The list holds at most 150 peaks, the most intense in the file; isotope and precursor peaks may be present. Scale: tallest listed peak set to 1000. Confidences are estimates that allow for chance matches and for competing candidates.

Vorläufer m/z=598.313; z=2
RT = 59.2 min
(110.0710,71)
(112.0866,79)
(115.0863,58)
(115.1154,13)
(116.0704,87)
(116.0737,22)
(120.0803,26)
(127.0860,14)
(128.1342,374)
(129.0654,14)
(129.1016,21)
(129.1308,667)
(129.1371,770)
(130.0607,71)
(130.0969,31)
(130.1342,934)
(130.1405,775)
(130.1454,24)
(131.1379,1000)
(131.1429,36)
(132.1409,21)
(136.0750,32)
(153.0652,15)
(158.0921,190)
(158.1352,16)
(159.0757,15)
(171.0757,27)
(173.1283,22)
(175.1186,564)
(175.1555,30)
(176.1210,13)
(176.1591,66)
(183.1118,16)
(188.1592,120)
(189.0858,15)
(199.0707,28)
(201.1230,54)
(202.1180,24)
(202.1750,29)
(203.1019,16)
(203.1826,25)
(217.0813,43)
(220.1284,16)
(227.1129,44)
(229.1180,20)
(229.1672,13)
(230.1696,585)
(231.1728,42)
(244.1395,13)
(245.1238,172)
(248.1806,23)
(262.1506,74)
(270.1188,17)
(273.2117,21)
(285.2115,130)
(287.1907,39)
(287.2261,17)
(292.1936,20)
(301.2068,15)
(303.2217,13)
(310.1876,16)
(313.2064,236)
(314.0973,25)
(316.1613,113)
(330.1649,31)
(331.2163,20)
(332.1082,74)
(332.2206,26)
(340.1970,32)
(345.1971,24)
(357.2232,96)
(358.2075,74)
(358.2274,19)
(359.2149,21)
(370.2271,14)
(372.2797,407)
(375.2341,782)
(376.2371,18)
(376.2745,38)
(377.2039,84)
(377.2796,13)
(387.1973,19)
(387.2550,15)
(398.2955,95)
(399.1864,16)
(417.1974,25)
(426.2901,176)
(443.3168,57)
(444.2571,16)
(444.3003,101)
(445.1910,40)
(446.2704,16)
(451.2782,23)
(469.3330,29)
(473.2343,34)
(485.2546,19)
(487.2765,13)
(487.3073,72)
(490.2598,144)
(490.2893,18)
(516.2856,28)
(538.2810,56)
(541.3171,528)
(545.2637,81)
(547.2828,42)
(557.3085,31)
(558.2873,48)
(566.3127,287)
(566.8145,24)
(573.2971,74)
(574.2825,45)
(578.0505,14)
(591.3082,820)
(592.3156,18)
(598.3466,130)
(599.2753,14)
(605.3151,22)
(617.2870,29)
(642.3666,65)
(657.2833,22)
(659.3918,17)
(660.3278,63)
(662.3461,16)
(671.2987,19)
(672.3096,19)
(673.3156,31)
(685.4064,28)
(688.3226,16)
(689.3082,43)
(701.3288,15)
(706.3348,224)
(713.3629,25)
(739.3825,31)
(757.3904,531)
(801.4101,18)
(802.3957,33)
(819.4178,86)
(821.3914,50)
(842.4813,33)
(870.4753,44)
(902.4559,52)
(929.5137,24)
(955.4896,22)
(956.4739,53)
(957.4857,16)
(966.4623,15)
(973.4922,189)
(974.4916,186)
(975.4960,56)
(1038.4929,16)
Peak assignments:
* 175.1186 = y1
* 262.1506 = y2
* 375.2341 = y3
* 490.2598 = y4
* 591.3082 = y5
* 706.3348 = y6
* 819.4178 = y7
* 377.2039 = b1
* 490.2893 = b2
* 605.3151 = b3
* 821.3914 = b5
* 158.0921 = y1-NH3
* 244.1395 = y2-H2O
* 245.1238 = y2-NH3
* 357.2232 = y3-H2O
* 358.2075 = y3-NH3
* 473.2343 = y4-NH3
* 573.2971 = y5-H2O
* 574.2825 = y5-NH3
* 688.3226 = y6-H2O
* 689.3082 = y6-NH3
* 801.4101 = y7-H2O
* 802.3957 = y7-NH3
* 426.2901 = b2-CH4SO
* 541.3171 = b3-CH4SO
* 642.3666 = b4-CH4SO
* 757.3904 = b5-CH4SO
* 870.4753 = b6-CH4SO
* 566.3127 = p-CH4SO²⁺
* 314.0973 = int N(deam)TD-H2O
* 330.1649 = int IN(deam)T
* 332.1082 = int N(deam)TD
* 417.1974 = int TDLS
* 445.1910 = int IN(deam)TD
* 112.0866 = imm. R-NH3
* 230.1696 = cleaved tag
* 128.1342 = tag reporter
* 129.1308 = tag reporter
* 129.1371 = tag reporter
* 130.1342 = tag reporter
* 130.1405 = tag reporter
* 130.1454 = tag reporter
* 131.1379 = tag reporter
* 131.1429 = tag reporter
* 132.1409 = tag reporter M+1
* 176.1210 = y1 M+1
* 231.1728 = cleaved tag M+1
* 358.2274 = y3-H2O M+1
* 376.2371 = y3 M+1
* 566.8145 = p-CH4SO²⁺ M+1
* 592.3156 = y5 M+1
Candidates, best first:
#1 (tmt)-M(ox)IN(deam)TDLSR	0.99
Modified residues: a TMT 6/10/11-plex tag on the N-terminus, oxidation on M1 and deamidation on N3; Molecular formula: C46[13C]4H87N12[15N]O18S; Calculated monoisotopic mass: 1194.6117 Da; Bonds covered: 7 of 7; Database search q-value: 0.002; Neutral mass: 1194.611 Da; Stretches of unproven order: none

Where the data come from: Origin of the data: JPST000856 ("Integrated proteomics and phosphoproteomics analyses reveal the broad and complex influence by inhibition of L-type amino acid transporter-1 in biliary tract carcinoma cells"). The biological material was derived from Homo sapiens. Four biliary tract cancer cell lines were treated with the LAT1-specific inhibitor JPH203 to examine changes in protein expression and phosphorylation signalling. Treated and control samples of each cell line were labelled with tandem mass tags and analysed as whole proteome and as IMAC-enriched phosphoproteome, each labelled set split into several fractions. Sample details: strain: KKU-100; material: biliary tract cancer cells; extract: whole proteome. Peptides were generated by digestion with trypsin. Tandem mass spectra were obtained on Q Exactive.